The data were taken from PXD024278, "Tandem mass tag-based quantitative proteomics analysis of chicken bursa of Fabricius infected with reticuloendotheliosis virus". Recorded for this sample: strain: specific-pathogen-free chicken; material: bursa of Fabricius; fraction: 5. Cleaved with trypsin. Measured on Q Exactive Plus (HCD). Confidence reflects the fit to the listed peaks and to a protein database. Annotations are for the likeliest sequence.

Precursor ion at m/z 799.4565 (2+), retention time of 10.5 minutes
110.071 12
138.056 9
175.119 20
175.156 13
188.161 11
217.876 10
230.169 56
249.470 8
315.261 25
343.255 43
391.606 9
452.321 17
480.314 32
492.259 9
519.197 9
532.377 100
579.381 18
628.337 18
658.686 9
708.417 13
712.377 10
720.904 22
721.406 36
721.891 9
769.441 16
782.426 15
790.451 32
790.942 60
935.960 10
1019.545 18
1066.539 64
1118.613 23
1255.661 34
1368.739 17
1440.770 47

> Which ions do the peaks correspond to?
- y1 +R, 175.119
- y2 +K(tmt), 532.377
- y7, 1118.613
- y8 +H, 1255.661
- y8^2, 628.337
- b1 +(tmt)-L, 343.255
- b2 +H, 480.314
- b3 +V, 579.381
- b7, 1066.539
- a1, 315.261
- a2, 452.321
- p-H2O^2, 790.451
- p-NH3^2, 790.942
- imm(H), 110.071
- cleaved tag, 230.169

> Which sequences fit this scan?
1. (tmt)-LHVENEDK(tmt)R: 0.99

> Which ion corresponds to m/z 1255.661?
Ion: y8. m/z: 1255.661. Corresponds to the last 8 residues (HVENEDKR), charge 1+.

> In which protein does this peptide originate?
Coatomer subunit delta (ARCN1, Q5ZL57), residues 314 to 322.